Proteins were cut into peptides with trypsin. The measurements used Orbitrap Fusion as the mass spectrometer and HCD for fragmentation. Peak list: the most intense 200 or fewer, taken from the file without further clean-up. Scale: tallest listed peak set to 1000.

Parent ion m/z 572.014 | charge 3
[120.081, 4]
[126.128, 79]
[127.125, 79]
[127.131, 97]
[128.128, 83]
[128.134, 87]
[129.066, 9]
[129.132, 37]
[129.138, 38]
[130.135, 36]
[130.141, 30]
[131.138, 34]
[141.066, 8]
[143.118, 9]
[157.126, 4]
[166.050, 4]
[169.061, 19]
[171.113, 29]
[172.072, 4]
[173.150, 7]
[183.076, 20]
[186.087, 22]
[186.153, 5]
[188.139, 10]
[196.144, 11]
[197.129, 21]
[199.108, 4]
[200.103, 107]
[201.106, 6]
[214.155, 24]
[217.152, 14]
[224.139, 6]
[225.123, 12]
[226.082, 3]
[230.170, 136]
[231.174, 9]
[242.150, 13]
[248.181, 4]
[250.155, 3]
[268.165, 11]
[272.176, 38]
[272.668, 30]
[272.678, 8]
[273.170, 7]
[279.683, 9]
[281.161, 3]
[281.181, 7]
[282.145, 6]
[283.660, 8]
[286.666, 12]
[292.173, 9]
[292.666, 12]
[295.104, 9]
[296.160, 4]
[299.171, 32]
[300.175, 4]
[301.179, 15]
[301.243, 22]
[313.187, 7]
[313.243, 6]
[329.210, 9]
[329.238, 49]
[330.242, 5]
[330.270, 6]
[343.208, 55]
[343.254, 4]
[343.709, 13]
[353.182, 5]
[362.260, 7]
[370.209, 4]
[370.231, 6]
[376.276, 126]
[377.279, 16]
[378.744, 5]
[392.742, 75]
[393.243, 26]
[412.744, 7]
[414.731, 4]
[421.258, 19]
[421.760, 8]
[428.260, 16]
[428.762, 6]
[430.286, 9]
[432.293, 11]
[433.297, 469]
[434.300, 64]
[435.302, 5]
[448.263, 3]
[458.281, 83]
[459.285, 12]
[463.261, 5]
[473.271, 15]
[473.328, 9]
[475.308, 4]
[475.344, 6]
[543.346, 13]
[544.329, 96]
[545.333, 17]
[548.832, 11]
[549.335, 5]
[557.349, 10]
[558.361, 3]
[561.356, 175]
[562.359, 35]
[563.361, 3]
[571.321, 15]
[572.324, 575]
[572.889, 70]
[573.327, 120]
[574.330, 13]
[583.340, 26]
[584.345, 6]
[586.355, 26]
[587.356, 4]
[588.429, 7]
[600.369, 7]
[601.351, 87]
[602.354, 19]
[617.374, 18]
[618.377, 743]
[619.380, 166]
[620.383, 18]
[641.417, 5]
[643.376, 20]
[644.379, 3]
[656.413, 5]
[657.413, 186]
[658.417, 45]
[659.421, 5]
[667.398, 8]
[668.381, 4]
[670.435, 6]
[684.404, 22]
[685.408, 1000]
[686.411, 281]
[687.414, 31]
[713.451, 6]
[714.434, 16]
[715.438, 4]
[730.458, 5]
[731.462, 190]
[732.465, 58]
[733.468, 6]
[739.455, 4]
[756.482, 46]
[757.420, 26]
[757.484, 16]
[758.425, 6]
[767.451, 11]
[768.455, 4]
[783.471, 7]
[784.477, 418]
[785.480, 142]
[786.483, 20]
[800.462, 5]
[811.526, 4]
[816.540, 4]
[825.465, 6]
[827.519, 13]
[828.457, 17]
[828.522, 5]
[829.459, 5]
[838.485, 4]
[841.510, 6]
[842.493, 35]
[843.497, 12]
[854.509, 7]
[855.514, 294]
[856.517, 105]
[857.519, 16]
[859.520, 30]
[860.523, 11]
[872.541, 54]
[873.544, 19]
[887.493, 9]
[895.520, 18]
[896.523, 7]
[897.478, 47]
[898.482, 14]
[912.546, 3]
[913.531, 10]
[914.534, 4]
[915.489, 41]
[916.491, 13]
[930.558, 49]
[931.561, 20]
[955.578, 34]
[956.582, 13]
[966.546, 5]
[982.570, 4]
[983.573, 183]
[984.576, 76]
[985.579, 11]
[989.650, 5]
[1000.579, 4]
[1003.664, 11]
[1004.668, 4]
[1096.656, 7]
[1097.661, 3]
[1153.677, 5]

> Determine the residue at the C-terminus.
It is lysine (K).

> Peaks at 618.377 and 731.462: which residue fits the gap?
The difference is 113.085, which corresponds to leucine or isoleucine (L/I), residue mass 113.084.

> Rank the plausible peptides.
(tmt)-VENLVAQLGQGK(tmt) (confidence 99%)

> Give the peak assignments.
reporter (126.128) | reporter (127.125) | reporter (127.131) | reporter (128.128) | reporter (128.134) | reporter (129.132) | reporter (129.138) | reporter (130.135) | reporter (130.141) | reporter (131.138) | int VA-CO (143.118) | int VA (171.113) | int GQ (186.087) | int AQ (200.103) | int AQ M+1 (201.106) | int QL-CO (214.155) | y2²⁺ (217.152) | tag ion (230.170) | tag ion M+1 (231.174) | int QL (242.150) | y3-NH3²⁺ (272.668) | y3-NH3²⁺ M+1 (273.170) | y3²⁺ (281.181) | int VAQ (299.171) | int VAQ M+1 (300.175) | y4-NH3²⁺ (301.179) | a1 (301.243) | int AQL (313.187) | b1 (329.238) | b1 M+1 (330.242) | int AQLG (370.209) | y1 (376.276) | y1 M+1 (377.279) | a2 (430.286) | y2 (433.297) | y2 M+1 (434.300) | y2 M+2 (435.302) | b2 (458.281) | b2 M+1 (459.285) | y3-H2O (543.346) | a3 (544.329) | a3 M+1 (545.333) | y3 (561.356) | y3 M+1 (562.359) | y3 M+2 (563.361) | y4-H2O (600.369) | y4-NH3 (601.351) | y4-NH3 M+1 (602.354) | y4 (618.377) | y4 M+1 (619.380) | y4 M+2 (620.383) | a4 (657.413) | a4 M+1 (658.417) | a4 M+2 (659.421) | b4-H2O (667.398) | b4-NH3 (668.381) | b4 (685.408) | b4 M+1 (686.411) | b4 M+2 (687.414) | y5-NH3 (714.434) | y5-NH3 M+1 (715.438) | y5 (731.462) | y5 M+1 (732.465) | y5 M+2 (733.468) | a5 (756.482) | a5 M+1 (757.484) | b5-NH3 (767.451) | b5-NH3 M+1 (768.455) | b5 (784.477) | b5 M+1 (785.480) | b5 M+2 (786.483) | a6 (827.519) | a6 M+1 (828.522) | b6-NH3 (838.485) | y6-NH3 (842.493) | y6-NH3 M+1 (843.497) | b6 (855.514) | b6 M+1 (856.517) | precursor²⁺ (857.519) | y6 (859.520) | y6 M+1 (860.523) | y7-NH3 (913.531) | y7-NH3 M+1 (914.534) | y7 (930.558) | y7 M+1 (931.561) | a7 (955.578) | a7 M+1 (956.582) | b7-NH3 (966.546) | b7 (983.573) | b7 M+1 (984.576) | b7 M+2 (985.579) | b8 (1096.656) | b8 M+1 (1097.661) | b9 (1153.677)

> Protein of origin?
Odorant-binding protein 44a, isoform A (Obp44a, Q7K084), residues 83 to 94.

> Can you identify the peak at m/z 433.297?
Peak at m/z 433.297, assigned y2: the last 2 residues (GK), charge 1+.